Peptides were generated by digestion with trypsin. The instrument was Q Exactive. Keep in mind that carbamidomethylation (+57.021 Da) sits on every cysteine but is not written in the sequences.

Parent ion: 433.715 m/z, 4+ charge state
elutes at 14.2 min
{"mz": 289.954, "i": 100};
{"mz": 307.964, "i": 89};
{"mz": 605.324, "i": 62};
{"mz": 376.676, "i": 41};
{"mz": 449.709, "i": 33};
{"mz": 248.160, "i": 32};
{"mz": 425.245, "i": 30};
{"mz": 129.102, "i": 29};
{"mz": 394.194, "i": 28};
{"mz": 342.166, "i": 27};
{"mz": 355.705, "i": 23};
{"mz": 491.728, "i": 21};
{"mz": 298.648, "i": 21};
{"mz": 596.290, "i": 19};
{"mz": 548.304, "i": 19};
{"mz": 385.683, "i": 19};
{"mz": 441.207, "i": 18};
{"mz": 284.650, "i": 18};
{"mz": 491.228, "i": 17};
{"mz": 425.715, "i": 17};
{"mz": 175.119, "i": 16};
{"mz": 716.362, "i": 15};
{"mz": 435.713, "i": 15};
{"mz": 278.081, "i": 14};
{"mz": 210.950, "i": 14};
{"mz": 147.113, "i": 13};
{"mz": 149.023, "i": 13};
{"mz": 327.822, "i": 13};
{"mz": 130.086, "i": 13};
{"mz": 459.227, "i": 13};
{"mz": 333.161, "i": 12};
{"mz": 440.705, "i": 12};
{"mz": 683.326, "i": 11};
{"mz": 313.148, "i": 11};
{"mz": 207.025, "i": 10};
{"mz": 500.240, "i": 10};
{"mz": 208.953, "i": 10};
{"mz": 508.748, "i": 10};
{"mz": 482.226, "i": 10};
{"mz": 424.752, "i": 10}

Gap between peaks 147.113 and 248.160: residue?
The difference is 101.047, which corresponds to threonine (T), residue mass 101.048.

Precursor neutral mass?
Take the m/z, subtract 1.00728, multiply what remains by 4, and you get 1730.831 Da.

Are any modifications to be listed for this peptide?
The answer is no.

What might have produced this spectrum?
- GRASSHSSQTQGGGSVTK [0.99]

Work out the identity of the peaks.
605.324 y7, 376.676 b8-18^2, 449.709 b9^2, 248.160 y2, 129.102 y1-18, 342.166 b7^2, 298.648 b6^2, 596.290 b6, 548.304 y6, 385.683 b8^2, 491.228 b10-18^2, 716.362 y8-17, 147.113 y1, 130.086 y1-17, 459.227 b5, 333.161 b7-18^2, 440.705 b9-18^2, 683.326 b7

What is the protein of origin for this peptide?
Prelamin-A/C (LMNA, P02545, Homo sapiens), residues 400 to 417.

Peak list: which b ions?
b5, b6, b7, b8 and b9.